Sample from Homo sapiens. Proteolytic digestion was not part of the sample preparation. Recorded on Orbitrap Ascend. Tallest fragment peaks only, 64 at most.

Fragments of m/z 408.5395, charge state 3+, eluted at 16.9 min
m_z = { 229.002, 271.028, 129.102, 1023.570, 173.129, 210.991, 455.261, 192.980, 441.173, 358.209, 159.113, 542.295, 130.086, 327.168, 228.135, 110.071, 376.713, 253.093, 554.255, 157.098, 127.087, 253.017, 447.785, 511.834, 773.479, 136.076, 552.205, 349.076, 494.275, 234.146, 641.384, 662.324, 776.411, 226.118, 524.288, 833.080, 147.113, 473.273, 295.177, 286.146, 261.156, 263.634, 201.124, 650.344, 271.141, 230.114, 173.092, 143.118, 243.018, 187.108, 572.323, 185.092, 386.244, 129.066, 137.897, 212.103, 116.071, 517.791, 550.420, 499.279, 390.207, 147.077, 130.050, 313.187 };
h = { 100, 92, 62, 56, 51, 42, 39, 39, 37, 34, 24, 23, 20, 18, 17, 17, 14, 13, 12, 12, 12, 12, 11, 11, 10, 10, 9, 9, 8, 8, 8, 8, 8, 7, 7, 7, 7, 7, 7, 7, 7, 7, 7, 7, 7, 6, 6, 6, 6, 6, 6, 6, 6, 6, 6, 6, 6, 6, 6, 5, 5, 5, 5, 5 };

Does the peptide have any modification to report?
No modifications to list.

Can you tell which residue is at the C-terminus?
K (lysine).

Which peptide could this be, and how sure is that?
STHDLQSPPNK (near certain, 99%)

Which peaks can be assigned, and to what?
110.071 imm. H
129.102 y1-H2O+
130.086 y1-NH3+
147.113 y1+
228.135 y4++
261.156 y2+
327.168 y6-NH3++
358.209 y3+
441.173 b4+
455.261 y4+
524.288 y5-H2O+
542.295 y5+
554.255 b5+

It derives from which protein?
Regulator of G-protein signaling 3 (RGS3, P49796), residues 395 to 405.

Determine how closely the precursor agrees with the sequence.
The calculated m/z comes out at 408.5387, for an error of +2.0 ppm.